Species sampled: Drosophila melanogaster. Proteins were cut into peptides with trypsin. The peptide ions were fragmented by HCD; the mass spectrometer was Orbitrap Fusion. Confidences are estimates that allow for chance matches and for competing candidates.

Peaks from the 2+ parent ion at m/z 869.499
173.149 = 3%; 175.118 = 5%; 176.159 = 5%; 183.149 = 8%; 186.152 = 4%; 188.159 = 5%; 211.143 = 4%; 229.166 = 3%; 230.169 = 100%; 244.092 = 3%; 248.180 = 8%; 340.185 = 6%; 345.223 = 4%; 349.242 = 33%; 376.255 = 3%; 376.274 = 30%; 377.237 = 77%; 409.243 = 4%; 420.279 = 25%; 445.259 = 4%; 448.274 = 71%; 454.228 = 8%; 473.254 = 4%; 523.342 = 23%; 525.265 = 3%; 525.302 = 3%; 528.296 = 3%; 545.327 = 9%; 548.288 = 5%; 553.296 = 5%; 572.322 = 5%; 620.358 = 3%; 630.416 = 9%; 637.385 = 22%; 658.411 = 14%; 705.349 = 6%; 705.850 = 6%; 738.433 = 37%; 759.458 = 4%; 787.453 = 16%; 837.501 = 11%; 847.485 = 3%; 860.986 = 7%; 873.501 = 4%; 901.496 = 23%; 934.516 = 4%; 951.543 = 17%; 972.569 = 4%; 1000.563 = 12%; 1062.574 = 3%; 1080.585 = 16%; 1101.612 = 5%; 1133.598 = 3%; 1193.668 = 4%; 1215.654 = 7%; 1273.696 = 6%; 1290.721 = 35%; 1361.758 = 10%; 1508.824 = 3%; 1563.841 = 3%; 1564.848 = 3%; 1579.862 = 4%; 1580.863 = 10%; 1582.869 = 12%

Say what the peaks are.
y1	376.274
y2	523.342
y3	637.385
y4	738.433
y5	837.501
y6	951.543
y7	1080.585
y8	1193.668
y9	1290.721
y10	1361.758
b1	377.237
b2	448.274
b3	545.327
b4	658.411
b5	787.453
b6	901.496
b7	1000.563
b8	1101.612
b9	1215.654
y3-NH3	620.358
y6-NH3	934.516
y7-H2O	1062.574
y9-NH3	1273.696
a1	349.242
a2	420.279
a4	630.416
a5	759.458
a6	873.501
a7	972.569
precursor-NH3^2+	860.986
internal-PI-CO	183.149
internal-PI	211.143
internal-EN	244.092
internal-PIE	340.185
internal-PIEN	454.228
internal-PIENV	553.296
intact tag	230.169

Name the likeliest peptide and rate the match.
(+229.16)-FAPIENVTNFK(+229.16)
How sure: 99%

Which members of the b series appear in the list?
b1, b2, b3, b4, b5, b6, b7, b8 and b9.